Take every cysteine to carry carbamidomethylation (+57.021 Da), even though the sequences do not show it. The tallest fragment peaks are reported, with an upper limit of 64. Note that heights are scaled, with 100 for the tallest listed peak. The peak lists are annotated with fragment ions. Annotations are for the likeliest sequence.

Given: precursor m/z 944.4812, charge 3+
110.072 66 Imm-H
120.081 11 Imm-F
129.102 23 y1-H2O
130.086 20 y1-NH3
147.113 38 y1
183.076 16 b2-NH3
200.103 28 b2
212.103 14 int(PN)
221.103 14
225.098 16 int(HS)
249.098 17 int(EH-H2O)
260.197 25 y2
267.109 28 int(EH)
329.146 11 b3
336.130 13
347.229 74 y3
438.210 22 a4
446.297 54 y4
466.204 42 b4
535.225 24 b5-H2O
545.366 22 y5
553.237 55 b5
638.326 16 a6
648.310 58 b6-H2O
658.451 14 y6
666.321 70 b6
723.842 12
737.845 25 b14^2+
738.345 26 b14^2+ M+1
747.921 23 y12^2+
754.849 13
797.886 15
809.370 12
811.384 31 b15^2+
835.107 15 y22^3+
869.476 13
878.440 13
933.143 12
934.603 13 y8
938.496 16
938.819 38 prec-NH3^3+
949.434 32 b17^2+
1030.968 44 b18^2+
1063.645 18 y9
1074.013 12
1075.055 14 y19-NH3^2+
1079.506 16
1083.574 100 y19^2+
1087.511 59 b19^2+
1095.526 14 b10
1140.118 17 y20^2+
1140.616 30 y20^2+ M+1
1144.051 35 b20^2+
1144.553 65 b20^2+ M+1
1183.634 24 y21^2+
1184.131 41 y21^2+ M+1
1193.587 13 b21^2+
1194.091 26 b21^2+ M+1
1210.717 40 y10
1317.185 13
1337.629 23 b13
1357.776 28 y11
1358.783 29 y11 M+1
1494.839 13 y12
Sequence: AQEHSLPNFAGGQHFFEYLLVVSLK
Match confidence: 90%
Modifications: none; Elemental formula: C133H195N33O36; Theoretical neutral mass: 2830.4442 Da; Cleavages seen: 18 of 24; Species: Homo sapiens; Precursor neutral mass: 2830.422 Da; Order not shown by the fragments: A1-Q2, P7-A10, G11-Q13

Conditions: Sample species: Homo sapiens. The digest was prepared with trypsin. Which fragmentation method? HCD.